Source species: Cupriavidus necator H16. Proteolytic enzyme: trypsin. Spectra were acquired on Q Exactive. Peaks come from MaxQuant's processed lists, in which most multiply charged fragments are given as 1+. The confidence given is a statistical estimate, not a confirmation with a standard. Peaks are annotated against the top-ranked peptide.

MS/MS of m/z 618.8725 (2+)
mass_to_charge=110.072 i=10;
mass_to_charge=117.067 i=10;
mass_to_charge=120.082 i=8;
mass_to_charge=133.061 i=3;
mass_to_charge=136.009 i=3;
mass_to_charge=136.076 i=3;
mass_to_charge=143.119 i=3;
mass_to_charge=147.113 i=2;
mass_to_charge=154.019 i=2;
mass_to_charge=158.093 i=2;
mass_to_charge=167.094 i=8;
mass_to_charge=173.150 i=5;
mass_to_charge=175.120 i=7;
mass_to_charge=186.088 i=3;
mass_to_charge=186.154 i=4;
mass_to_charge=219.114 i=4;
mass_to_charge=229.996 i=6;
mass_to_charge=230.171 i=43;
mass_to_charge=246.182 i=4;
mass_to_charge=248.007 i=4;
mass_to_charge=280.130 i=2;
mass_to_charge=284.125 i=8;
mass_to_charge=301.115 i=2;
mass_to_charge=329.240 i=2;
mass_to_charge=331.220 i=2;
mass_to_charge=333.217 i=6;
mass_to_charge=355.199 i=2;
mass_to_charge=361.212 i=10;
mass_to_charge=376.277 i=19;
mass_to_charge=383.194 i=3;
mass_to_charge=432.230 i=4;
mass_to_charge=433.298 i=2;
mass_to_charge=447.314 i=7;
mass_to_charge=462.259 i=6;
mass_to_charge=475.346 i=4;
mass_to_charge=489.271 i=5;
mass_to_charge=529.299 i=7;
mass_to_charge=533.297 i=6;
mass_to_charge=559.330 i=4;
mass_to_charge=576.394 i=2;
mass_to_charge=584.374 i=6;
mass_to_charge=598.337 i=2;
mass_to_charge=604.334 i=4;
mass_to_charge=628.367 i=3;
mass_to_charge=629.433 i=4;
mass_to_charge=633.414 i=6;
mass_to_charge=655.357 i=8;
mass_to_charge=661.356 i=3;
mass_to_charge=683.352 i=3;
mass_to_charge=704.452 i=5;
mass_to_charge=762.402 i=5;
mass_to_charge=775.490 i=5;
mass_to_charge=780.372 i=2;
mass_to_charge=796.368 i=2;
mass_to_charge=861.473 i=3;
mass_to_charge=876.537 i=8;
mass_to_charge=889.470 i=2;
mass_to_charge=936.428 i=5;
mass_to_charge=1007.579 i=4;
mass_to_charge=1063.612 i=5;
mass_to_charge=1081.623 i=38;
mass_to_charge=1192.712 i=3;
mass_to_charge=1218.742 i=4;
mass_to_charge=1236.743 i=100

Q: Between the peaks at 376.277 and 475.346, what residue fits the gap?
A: The peaks are 99.069 apart, matching valine (V) with residue mass 99.068.

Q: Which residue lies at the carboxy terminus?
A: Residue: lysine (K).

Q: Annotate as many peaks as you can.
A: 376.28 (y1+) | 475.35 (y2+) | 576.39 (y3+) | 633.41 (y4+) | 704.45 (y5+) | 775.49 (y6+) | 876.54 (y7+) | 361.21 (b1+) | 462.26 (b2+) | 533.30 (b3+) | 604.33 (b4+) | 661.36 (b5+) | 762.40 (b6+) | 861.47 (b7+) | 333.22 (a1+) | 1236.74 (precursor+) | 230.17 (intact tag)

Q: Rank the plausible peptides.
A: [TMT6plex]-MTAAGTVK[TMT6plex]
P(correct): 0.99

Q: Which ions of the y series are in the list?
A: y1, y2, y3, y4, y5, y6 and y7.

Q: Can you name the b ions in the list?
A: b1, b2, b3, b4, b5, b6 and b7.

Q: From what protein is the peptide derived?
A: NAD(P) transhydrogenase subunit alpha part 1 (pntAa3, Q0K718), residues 156 to 163; it is shared, with other genes numbering 2.